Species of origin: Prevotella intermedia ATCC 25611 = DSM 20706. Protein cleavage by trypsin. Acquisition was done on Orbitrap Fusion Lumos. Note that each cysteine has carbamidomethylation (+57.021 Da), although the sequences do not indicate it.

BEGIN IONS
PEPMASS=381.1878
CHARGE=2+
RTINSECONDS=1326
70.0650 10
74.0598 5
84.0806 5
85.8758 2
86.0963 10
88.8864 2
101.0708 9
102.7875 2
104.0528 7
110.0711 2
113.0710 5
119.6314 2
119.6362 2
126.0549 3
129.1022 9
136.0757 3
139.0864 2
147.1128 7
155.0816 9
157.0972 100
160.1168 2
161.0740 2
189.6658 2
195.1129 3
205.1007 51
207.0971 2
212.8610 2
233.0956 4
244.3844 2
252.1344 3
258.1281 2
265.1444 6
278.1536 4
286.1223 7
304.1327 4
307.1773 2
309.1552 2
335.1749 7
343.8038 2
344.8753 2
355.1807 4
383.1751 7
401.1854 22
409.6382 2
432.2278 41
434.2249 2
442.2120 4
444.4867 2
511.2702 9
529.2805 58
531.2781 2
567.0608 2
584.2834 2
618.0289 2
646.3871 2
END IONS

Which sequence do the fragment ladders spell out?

Since the precursor at m/z 381.1878 has charge 2+, its neutral mass is 760.361 Da.

The y ladder begins at 19.018 (water plus a proton) and is read from the C-terminus:
y1 147.1128: +128.0950 = K
y2 278.1536: +131.0408 = M
y3 335.1749: +57.0213 = G
y4 432.2278: +97.0529 = P
y5 529.2805: +97.0527 = P
From: last y ion; to: whole peptide (MH+); difference: 232.09 = a gap that may be M + T (this step gives no order)

Putting the steps together: {232.09}PPGMK. This is not a full sequence.

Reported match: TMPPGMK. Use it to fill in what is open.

Gap 232.09 -> TM (232.088)
The whole peptide comes to 760.361 Da, against 760.361 measured.

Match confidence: 99%
Fragment matches: [(147.1128, "y(1)"), (278.1536, "y(2)"), (335.1749, "y(3)"), (432.2278, "y(4)"), (529.2805, "y(5)"), (265.1444, "y(5) 2+"), (233.0956, "b(2)"), (129.1022, "y(1)-H2O"), (74.0598, "a(1)"), (205.1007, "a(2)"), (155.0816, "int. PG"), (195.1129, "int. PP"), (252.1344, "int. PPG"), (286.1223, "int. PGM"), (383.1751, "int. MPPG"), (70.0650, "imm. P"), (84.0806, "imm. K-NH3"), (104.0528, "imm. M")]